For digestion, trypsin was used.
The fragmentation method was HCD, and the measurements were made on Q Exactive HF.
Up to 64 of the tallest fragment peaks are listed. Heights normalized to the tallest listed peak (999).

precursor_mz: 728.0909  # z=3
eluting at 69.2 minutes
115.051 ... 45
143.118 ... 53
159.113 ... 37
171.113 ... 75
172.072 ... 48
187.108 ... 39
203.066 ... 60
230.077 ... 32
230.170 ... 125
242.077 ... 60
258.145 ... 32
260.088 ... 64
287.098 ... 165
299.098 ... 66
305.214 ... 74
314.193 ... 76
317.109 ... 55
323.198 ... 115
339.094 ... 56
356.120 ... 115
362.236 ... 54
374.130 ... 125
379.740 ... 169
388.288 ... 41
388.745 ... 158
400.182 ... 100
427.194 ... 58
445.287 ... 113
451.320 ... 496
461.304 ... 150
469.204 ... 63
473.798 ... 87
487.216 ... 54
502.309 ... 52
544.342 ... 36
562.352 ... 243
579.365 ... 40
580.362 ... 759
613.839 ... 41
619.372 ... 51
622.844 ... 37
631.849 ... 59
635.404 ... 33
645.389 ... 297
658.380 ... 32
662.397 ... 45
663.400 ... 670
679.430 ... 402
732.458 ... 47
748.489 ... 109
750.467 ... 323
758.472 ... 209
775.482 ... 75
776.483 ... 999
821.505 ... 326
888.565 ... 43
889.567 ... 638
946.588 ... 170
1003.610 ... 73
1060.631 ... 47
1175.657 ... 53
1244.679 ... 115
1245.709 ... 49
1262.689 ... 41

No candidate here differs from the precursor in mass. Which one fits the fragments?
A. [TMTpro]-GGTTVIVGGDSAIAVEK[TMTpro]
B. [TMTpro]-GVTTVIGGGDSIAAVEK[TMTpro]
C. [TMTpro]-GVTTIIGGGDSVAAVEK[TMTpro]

Option C. Matched b and y fragment ions: 5 for A, 9 for B and 16 for C.

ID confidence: near certain, 99%
Annotated peaks:
int. GG: 115.051
int. IG-CO: 143.118
int. SV-CO: 159.113
int. IG: 171.113
int. GGG: 172.072
int. SV: 187.108
int. DS: 203.066
int. GGD: 230.077
int. GDS-H2O: 242.077
int. SVA: 258.145
int. GDS: 260.088
int. GGGD: 287.098
whole tag: 305.214
int. GGDS: 317.109
b1: 362.236
y1: 451.320
b2: 461.304
b3-H2O: 544.342
b3: 562.352
y2: 580.362
a4: 635.404
b4-H2O: 645.389
y3-NH3: 662.397
b4: 663.400
y3: 679.430
y4-H2O: 732.458
a5: 748.489
y4: 750.467
b5-H2O: 758.472
b5: 776.483
y5: 821.505
b6: 889.567
b7: 946.588
b8: 1003.610
b9: 1060.631
b10: 1175.657
b11-H2O: 1244.679
b11: 1262.689